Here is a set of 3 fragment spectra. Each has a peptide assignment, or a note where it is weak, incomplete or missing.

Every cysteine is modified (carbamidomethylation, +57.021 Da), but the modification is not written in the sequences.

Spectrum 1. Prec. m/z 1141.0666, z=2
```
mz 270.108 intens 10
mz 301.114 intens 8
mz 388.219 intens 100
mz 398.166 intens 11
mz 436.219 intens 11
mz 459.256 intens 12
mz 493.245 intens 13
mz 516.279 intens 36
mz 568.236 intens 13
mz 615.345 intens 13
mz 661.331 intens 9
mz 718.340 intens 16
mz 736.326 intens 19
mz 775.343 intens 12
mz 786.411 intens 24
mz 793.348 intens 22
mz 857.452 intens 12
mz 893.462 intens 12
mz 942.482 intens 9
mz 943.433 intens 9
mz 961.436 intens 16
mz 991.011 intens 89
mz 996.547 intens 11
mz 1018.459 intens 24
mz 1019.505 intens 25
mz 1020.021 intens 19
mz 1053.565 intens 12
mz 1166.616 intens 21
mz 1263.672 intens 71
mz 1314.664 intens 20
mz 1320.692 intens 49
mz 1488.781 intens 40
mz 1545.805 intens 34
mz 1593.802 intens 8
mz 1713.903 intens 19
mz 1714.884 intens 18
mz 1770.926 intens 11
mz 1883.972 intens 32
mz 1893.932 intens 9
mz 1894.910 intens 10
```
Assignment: ANKYDGSGQIAM(+15.99)TTNLLSQPR 60%
Matched peaks: 736.326 = b7, 775.343 = b8-H2O, 793.348 = b8, 1488.781 = y13, 1545.805 = y14

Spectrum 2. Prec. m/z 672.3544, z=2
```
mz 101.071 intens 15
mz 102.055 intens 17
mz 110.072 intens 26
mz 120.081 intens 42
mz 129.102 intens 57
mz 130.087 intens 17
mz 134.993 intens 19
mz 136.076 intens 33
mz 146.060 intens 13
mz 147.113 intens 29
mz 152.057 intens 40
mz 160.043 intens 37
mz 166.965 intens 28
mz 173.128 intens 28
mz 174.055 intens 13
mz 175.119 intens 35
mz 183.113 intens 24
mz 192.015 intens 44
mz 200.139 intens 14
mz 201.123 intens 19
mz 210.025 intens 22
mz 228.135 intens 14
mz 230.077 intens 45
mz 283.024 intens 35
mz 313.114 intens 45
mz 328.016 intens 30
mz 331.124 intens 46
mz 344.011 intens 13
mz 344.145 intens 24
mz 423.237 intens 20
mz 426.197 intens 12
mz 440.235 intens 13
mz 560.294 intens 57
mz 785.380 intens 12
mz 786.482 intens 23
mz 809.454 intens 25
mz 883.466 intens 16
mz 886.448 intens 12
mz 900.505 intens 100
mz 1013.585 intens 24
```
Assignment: DNTINLIHTFR 99%
Chemical formula: C59H94N18O18
Monoisotopic mass: 1342.6993 Da
Error: -3.8 ppm
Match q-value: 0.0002
Organism: Homo sapiens
Order not fixed by the main ion series: D1-N2, N5-I7, T9-F10
Matched peaks: 110.072 = H immonium, 120.081 = F immonium, 175.119 = y1, 200.139 = internal-IN-CO, 228.135 = internal-IN, 230.077 = b2, 313.114 = b3-H2O, 331.124 = b3, 423.237 = y3, 426.197 = b4-H2O, 560.294 = y4, 900.505 = y7, 1013.585 = y8

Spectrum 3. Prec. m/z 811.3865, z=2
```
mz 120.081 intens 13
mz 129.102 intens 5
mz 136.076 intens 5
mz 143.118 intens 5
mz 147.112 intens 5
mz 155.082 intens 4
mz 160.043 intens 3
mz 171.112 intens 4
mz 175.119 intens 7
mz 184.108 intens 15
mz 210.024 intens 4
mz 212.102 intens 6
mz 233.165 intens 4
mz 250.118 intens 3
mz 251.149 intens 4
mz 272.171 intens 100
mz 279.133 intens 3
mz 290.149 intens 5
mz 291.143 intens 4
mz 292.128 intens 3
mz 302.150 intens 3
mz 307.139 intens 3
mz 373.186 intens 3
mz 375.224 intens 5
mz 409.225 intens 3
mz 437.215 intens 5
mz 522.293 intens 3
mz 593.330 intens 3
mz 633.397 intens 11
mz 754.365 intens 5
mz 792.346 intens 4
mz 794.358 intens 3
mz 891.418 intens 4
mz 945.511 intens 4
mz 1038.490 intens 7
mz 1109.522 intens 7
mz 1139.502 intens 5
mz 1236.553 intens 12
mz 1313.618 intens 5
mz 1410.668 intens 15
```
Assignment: NPPGFAFVEFEDPR 99%
Chemical formula: C76H104N18O22
Monoisotopic mass: 1620.7573 Da
Error: +0.7 ppm
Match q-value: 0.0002
Order not fixed by the main ion series: G4-F5, E9-D12
Matched peaks: 120.081 = F immonium, 155.082 = internal-PG, 175.119 = y1, 184.108 = a2, 212.102 = b2, 272.171 = y2, 291.143 = b3-H2O, 292.128 = b3-NH3, 302.150 = internal-PGF, 373.186 = internal-PGFA, 754.365 = y13++, 792.346 = y6, 891.418 = y7, 1038.490 = y8, 1109.522 = y9, 1313.618 = y11, 1410.668 = y12

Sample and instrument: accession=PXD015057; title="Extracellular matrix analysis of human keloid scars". Source organism: Homo sapiens. Digested with trypsin. Acquisition was done on Q Exactive.